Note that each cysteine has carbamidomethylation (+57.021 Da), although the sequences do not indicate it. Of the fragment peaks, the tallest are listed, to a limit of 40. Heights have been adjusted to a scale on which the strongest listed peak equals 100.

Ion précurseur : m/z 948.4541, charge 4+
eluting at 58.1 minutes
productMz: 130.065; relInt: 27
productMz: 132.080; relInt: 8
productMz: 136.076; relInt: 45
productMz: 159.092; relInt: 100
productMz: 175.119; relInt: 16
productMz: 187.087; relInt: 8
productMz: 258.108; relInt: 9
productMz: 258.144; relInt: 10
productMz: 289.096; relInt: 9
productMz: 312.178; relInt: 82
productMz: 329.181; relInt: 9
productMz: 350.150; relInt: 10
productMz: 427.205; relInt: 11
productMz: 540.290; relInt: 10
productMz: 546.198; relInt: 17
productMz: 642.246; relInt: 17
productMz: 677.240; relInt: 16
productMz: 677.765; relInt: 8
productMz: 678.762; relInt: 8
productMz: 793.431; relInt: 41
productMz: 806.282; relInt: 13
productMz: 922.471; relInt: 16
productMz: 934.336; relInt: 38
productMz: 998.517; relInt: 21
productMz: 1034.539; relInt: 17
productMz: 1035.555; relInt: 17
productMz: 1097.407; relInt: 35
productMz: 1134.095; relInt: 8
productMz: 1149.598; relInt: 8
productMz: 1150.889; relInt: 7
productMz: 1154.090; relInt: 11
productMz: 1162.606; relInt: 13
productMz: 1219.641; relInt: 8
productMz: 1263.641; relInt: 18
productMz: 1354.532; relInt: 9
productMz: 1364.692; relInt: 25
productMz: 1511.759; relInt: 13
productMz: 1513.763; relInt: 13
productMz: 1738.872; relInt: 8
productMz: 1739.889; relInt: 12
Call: CQQEMEQYWAIGSLASGINLFTNNLEGPVLDHR
Match confidence: firm
Elemental formula: C165H252N46O53S2
Monoisotopic mass: 3789.7879 Da
Precursor mass error: -0.2 ppm
Matched intensity: 84%
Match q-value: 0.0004
Order not shown by the fragments: C1-Q2, Q3-E4, W9-A10, S13-A15, S16-I18, N19-L20, G27-V29
Labelled peaks: immonium Y at 136.076, immonium W at 159.092, y1 at 175.119, int QE at 258.108, int IGS at 258.144, b2 at 289.096, y2 at 312.178, int AIGS at 329.181, int YW at 350.150, y3 at 427.205, y4 at 540.290, b4 at 546.198, b5 at 677.240, y7 at 793.431, b6 at 806.282, y8 at 922.471, b7 at 934.336, y18++ at 998.517, y9 at 1035.555, b8 at 1097.407, y21++ at 1134.095, y10 at 1149.598, y22-NH3++ at 1154.090, y22++ at 1162.606, y11 at 1263.641, b10 at 1354.532, y12 at 1364.692, y13 at 1511.759, y15 at 1738.872, y15 isotope at 1739.889

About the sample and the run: Enzyme used for proteolysis: trypsin. Spectrometer: Q Exactive.